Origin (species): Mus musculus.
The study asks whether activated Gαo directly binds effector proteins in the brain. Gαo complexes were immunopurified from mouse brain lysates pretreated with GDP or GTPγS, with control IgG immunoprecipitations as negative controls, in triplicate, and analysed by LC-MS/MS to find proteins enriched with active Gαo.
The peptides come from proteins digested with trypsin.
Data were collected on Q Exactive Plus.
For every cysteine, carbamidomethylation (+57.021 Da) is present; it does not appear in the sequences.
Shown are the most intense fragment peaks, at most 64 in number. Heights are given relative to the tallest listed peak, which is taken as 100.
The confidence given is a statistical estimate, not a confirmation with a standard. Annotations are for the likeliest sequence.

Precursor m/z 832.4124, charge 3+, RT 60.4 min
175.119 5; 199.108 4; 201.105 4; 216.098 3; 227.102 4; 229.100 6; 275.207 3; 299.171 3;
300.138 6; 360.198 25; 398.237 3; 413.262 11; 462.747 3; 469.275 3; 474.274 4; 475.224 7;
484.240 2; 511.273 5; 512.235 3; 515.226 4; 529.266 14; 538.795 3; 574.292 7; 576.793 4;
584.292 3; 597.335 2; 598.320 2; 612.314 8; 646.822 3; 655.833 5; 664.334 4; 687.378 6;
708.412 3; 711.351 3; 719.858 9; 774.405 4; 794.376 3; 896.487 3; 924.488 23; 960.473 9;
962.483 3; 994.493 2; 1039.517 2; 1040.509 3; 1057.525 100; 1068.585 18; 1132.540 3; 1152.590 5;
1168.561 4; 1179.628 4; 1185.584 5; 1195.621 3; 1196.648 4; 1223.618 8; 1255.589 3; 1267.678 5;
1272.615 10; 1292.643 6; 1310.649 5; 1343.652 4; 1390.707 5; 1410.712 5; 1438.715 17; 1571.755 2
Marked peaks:
175.119 y1 +R
360.198 y3 +GQ
475.224 y4 +D
574.292 y5 +V
687.378 y6 +L
774.405 y7 +S
960.473 y9 +EG
1057.525 y10 +P
529.266 y10 2+
1185.584 y11 +Q
1272.615 y12 +S
1343.652 y13 +A
1571.755 y15 +PM
413.262 b3 +RKQ
708.412 b6 +PPT
924.488 b8 +SE
462.747 b8 2+
511.273 b9 2+ +P
1152.590 b10 +M
576.793 b10 2+
1223.618 b11 +A
612.314 b11 2+
1310.649 b12 +S
655.833 b12 2+
1438.715 b13 +Q
719.858 b13 2+
1039.517 y10-H2O
1040.509 y10-NH3
1168.561 y11-NH3
584.292 y11-H2O 2+
1255.589 y12-NH3
1292.643 b12-H2O
646.822 b12-H2O 2+
711.351 b13-NH3 2+
896.487 a8
1195.621 a11
1410.712 a13
199.108 internal-PT
201.105 internal-PM-CO
216.098 internal-SQ
227.102 internal-EP
229.100 internal-PM
300.138 internal-PMA
484.240 internal-PEGSL
512.235 internal-PPTSE
515.226 internal-PMASQ
Candidate peptides:
* RKQPPTSEPMASQPEGSLVDGQR: confident
Mods: none
Molecular formula: C103H171N33O37S
Theoretical neutral mass: 2494.2234 Da
Share of listed intensity explained: 83%
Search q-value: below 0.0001
Protein: Spectrin beta chain (Sptbn2, Q68FG2)
Protein positions: 2095-2117
Precursor neutral mass: 2494.215 Da
Order taken from the database: R1-Q3, P4-T6, S7-E8, E15-G16, G21-Q22
Likely co-fragmented peptide: VGLQAQPMHSELVKK/2 at m/z 832.96, with y2 275.207, b4 398.237, b5 469.275, b6 597.335, b9 962.483, y9 1068.585, y10 1196.648, y11 1267.678, b13 1390.707